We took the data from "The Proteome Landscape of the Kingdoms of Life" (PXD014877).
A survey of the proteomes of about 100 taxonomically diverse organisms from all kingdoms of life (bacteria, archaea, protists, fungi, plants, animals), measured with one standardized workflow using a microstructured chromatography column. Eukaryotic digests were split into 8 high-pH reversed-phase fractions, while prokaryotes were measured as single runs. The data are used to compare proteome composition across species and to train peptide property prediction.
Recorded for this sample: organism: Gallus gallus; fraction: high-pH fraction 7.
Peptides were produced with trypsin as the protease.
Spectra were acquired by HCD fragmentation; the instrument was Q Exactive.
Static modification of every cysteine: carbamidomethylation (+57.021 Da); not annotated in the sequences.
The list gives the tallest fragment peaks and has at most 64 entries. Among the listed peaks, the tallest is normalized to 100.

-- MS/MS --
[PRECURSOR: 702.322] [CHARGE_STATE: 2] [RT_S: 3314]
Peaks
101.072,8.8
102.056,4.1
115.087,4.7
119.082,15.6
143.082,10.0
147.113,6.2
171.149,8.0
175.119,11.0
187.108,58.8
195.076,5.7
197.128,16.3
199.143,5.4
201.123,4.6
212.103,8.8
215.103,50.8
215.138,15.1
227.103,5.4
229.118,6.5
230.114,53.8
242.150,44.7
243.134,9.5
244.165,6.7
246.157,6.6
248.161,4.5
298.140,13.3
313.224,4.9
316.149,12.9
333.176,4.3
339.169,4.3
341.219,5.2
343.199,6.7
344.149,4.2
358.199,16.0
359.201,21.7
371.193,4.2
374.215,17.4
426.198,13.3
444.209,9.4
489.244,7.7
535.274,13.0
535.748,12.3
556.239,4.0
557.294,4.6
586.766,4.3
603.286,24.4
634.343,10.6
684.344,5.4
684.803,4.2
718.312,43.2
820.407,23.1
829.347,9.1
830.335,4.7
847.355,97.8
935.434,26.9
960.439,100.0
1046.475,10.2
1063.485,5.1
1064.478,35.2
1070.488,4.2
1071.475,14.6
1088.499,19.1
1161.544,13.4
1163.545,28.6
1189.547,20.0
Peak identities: y1 at 175.119 | y2 at 246.157 | y3 at 374.215 | y4 at 489.244 | y5 at 603.286 | y6 at 718.312 | y7 at 847.355 | y8 at 960.439 | y9 at 1088.499 | y10 at 1189.547 | b2 at 215.103 | b3 at 316.149 | b4 at 444.209 | b5 at 557.294 | y7-H2O at 829.347 | y7-NH3 at 830.335 | y9-H2O at 1070.488 | y9-NH3 at 1071.475 | y9-H2O++ at 535.748 | y10-NH3++ at 586.766 | b3-H2O at 298.140 | b4-H2O at 426.198 | a2 at 187.108 | internal-VT at 201.123 | internal-TQ-H2O at 212.103 | internal-LE-CO at 215.138 | internal-TQ at 230.114 | internal-QL at 242.150 | internal-LE at 243.134 | internal-TQL at 343.199 | internal-QLE at 371.193 | immonium Q at 101.072 | immonium E at 102.056
Top candidate: DVTQLEDNDQAR
Match confidence: high
Not ruled out: -
Mods: none | Chemical formula: C55H90N18O25 | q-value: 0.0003 | From protein: Disco interacting A (DIP2A, A0A8V0YF37) | Position in protein: 1019-1030 | Neutral mass: 1402.629 Da | Order not shown by the fragments: D1-V2